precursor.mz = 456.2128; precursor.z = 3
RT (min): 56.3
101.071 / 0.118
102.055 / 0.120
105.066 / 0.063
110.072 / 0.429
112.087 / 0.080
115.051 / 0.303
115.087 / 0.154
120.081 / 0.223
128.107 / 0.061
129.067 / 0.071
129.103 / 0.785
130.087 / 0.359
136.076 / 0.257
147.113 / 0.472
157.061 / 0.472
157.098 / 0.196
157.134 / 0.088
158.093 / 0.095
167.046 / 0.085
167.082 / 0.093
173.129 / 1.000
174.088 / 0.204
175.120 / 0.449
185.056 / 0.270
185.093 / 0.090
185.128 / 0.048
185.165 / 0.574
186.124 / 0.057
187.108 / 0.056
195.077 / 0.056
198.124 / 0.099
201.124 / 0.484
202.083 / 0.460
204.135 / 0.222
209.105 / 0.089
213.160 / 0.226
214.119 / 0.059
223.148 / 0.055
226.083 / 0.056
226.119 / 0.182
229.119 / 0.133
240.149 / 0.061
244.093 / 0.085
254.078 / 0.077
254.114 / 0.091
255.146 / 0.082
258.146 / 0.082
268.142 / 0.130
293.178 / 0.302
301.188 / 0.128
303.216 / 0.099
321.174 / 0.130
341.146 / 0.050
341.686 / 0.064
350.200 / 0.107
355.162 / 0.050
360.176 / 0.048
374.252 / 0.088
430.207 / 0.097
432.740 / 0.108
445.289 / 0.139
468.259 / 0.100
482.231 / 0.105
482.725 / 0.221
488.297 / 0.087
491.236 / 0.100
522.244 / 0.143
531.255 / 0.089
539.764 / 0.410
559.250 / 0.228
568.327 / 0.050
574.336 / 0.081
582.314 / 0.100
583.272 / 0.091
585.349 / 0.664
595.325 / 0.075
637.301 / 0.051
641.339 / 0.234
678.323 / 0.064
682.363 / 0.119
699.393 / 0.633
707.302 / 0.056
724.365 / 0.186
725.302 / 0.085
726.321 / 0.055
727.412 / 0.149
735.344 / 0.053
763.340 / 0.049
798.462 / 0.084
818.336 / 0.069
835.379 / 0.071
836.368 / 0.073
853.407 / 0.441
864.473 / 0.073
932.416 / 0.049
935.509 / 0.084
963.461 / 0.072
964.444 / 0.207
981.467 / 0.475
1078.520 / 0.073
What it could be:
1. SNSPQEERYEK | 0.99
Elemental formula: C56H87N17O23
Theoretical neutral mass: 1365.6161 Da
Mass error: +0.4 ppm
Explained intensity: 33%
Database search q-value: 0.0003
Observed mass: 1365.617 Da
Assignments: 147.113 [y1], 595.325 [y4], 724.365 [y5], 853.407 [y6], 981.467 [y7], 491.236 [y7 2+], 1078.520 [y8], 539.764 [y8 2+], 360.176 [y8 3+], 202.083 [b2], 129.103 [y1-H2O], 130.087 [y1-NH3], 258.146 [y2-H2O], 963.461 [y7-H2O], 964.444 [y7-NH3], 482.231 [y7-H2O 2+], 482.725 [y7-NH3 2+], 531.255 [y8-NH3 2+], 185.056 [b2-NH3], 174.088 [a2], 355.162 [PQE internal], 101.071 [Q immonium], 102.055 [E immonium], 112.087 [R-NH3 immonium], 136.076 [Y immonium]
Probable co-eluting peptide: LVNPANKR/2 at m/z 456.27, with 175.120 [y1], 213.160 [b2], 303.216 [y2], 488.297 [y4], 585.349 [y5], 699.393 [y6], 798.462 [y7]

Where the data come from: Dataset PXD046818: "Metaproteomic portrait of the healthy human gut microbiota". Sample conditions: organism: human gut metagenome; material: feces; clinical group: healthy. The protease here was trypsin. The measurements used orbitrap as the mass spectrometer and HCD for fragmentation.